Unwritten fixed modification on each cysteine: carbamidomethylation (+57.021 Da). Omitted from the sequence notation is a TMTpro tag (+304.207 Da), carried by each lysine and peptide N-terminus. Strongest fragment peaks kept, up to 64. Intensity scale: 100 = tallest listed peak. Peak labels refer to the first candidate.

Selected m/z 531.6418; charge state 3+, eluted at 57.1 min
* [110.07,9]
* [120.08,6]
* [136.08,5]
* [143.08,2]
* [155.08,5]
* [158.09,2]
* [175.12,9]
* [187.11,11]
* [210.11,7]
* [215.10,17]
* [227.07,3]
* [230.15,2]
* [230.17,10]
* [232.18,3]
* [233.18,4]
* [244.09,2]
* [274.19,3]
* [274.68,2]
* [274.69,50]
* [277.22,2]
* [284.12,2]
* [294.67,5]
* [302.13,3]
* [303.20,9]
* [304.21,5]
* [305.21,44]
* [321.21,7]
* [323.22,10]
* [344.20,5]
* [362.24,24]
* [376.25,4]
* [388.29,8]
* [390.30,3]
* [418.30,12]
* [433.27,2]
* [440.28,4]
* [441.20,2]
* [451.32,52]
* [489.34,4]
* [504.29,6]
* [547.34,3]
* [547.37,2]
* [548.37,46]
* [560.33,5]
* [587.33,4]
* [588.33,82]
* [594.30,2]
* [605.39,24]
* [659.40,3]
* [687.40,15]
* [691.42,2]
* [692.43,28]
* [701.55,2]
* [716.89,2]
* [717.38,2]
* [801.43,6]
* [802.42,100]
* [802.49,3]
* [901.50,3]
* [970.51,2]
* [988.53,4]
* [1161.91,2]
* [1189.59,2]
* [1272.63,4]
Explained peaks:
m/z 451.32: y1+
m/z 548.37: y2+
m/z 274.69: y2++
m/z 605.39: y3+
m/z 303.20: y3++
m/z 692.43: y4+
m/z 362.24: b1+
m/z 588.33: b3+
m/z 687.40: b4+
m/z 802.42: b5+
m/z 901.50: b6+
m/z 988.53: b7+
m/z 970.51: b7-H2O+
m/z 560.33: a3+
m/z 659.40: a4+
m/z 155.08: int GP
m/z 187.11: int VS
m/z 215.10: int VD
m/z 284.12: int DVS-H2O
m/z 302.13: int DVS
m/z 441.20: int PEVD
m/z 305.21: intact tag
Possible sequences:
* GPEVDVSGPK - 0.99
PTMs: only the fixed ones; Chemical formula: C58[13C]14H119N13[15N]4O22; Monoisotopic mass: 1591.9067 Da; Intensity explained: 74%; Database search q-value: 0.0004; Protein's organism: Homo sapiens

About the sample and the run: Organism(s): Homo sapiens. Proteins were cut into peptides with trypsin. Mass spectrometer Orbitrap Exploris 480, fragmentation HCD.